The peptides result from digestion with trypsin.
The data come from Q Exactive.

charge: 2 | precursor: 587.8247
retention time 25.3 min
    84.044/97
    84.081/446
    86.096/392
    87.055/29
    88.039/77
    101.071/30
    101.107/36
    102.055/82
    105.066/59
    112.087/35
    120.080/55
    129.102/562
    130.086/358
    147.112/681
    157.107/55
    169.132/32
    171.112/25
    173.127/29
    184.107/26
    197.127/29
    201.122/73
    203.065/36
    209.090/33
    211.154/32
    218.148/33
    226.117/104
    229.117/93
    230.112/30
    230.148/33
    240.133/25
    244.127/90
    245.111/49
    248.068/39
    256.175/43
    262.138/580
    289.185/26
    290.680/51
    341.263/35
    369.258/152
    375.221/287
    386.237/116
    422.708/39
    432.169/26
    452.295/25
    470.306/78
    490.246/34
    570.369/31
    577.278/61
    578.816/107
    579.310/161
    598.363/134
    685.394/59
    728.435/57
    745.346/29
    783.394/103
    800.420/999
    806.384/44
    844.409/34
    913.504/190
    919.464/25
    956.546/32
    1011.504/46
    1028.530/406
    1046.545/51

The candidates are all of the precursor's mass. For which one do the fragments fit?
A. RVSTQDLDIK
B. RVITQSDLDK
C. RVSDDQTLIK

Chosen: B (RVITQSDLDK). Count the b and y ions that match: 6 for A, 15 for B and 4 for C.

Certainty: confident
Fragment matches: 147.11 is y1, 262.14 is y2, 375.22 is y3, 490.25 is y4, 577.28 is y5, 806.38 is y7, 919.46 is y8, 256.18 is b2, 369.26 is b3, 470.31 is b4, 598.36 is b5, 685.39 is b6, 800.42 is b7, 913.50 is b8, 1028.53 is b9, 129.10 is y1-18, 130.09 is y1-17, 244.13 is y2-18, 245.11 is y2-17, 452.30 is b4-18, 290.68 is b5-18^2, 783.39 is b7-17, 1011.50 is b9-17, 341.26 is a3, 570.37 is a5, 578.82 is precursor-18^2, 579.31 is precursor-17^2, 201.12 is DL-28 internal, 203.07 is SD internal, 229.12 is DL internal, 230.11 is TQ internal, 432.17 is TQSD internal, 84.04 is imm. Q-17, 84.08 is imm. K-17, 86.10 is imm. L/I, 88.04 is imm. D, 101.07 is imm. Q, 101.11 is imm. K, 112.09 is imm. R-17